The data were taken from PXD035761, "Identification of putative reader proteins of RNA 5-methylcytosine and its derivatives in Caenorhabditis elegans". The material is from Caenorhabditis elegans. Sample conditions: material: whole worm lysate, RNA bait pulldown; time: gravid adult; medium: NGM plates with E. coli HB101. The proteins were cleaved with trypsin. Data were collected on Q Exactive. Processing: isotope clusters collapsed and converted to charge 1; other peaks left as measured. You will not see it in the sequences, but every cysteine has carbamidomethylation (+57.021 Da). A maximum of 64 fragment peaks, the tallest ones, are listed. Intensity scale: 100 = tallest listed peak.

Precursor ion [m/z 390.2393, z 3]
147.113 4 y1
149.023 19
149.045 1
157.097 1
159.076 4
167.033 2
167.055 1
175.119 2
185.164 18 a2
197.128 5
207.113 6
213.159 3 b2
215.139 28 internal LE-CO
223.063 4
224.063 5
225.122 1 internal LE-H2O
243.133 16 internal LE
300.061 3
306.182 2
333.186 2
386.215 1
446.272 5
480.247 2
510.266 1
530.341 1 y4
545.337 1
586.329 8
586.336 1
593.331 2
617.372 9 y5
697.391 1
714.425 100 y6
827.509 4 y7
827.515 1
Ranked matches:
* VLEIPSNIRK - high
Modifications: none
Elemental formula: C52H93N15O15
Calculated mass: 1167.6976 Da
Error: -1.3 ppm
Explained intensity: 70%
Bond coverage: 6 of 9
Protein: WD_REPEATS_REGION domain-containing protein (CELE_F49D11.10, A7DT40)
Organism: Caenorhabditis elegans
Precursor neutral mass: 1167.696 Da
Residues the ladder does not order: V1-L2, N7-R9